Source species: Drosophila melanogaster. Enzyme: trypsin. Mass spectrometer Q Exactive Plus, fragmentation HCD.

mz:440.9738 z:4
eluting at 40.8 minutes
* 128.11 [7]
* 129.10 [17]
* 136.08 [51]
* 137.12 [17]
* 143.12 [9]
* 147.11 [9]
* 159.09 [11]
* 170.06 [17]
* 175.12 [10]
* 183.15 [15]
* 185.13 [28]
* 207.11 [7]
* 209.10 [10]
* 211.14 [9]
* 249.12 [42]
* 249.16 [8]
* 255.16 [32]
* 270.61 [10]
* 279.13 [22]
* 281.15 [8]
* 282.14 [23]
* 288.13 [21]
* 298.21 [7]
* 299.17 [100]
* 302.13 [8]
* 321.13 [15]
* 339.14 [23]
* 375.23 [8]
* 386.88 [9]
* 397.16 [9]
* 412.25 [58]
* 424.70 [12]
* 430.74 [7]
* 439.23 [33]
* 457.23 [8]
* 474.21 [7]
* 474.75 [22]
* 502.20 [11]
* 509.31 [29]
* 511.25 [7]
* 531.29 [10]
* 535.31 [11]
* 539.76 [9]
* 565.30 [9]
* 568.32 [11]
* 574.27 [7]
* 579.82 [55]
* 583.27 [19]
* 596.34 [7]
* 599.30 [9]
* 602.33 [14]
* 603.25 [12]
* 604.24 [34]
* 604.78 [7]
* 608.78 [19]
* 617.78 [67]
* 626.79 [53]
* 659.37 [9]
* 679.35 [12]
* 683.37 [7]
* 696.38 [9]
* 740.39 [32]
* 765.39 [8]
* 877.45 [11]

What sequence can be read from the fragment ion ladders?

Precursor at m/z 440.9738 and 4+, hence neutral mass 1759.866 Da.

y ladder (C-terminus first), start = water + proton (19.018):
y1 185.13: +166.11 = R(+10.01)
y2 299.17: +114.04 = N
y3 412.25: +113.08 = L/I
y4 509.31: +97.06 = P
y5 596.34: +87.03 = S
y6 683.37: +87.03 = S
y7 740.39: +57.02 = G
y8 877.45: +137.06 = H
From the end of the y ladder to the whole peptide (MH+): 883.42 = a gap of unknown composition

b ions: N-terminus first, starting mass one proton (1.007):
b? 339.14: +338.13 = a gap of unknown composition
b? 502.20: +163.06 = Y
b? 603.25: +101.05 = T

b 603.25 plus y 877.45 differs from the neutral mass plus two protons by 281.18 = a gap of unknown composition

These singly charged ions give only part of the sequence: <gap 338.13>YT<gap 281.18>HGSSPLNR[Label:13C(6)15N(4)]. Any L could be I.

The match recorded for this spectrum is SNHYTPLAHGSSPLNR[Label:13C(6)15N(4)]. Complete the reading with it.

338.13 = SNH (calculated 338.134)
281.18 = PLA (calculated 281.174)
The peptide's calculated mass is 1759.863 Da.

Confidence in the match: secure
Peaks accounted for:
imm(Y): 136.08
PL-CO internal: 183.15
y(1): 185.13
AH internal: 209.10
PL internal: 211.14
y(4)(2+): 255.16
y(2)-NH3: 282.14
y(2): 299.17
b(5)(2+): 302.13
b(3)-H2O: 321.13
b(3): 339.14
y(11)(3+): 386.88
y(3): 412.25
y(8)(2+): 439.23
a(4): 474.21
y(9)(2+): 474.75
b(4): 502.20
y(4): 509.31
b(9)(2+): 511.25
y(10)(2+): 531.29
b(10)(2+): 539.76
b(11)-H2O(2+): 574.27
y(11)(2+): 579.82
b(11)(2+): 583.27
y(5): 596.34
b(5): 603.25
b(12)-H2O(2+): 617.78
b(12)(2+): 626.79
y(6): 683.37
y(7): 740.39
y(8): 877.45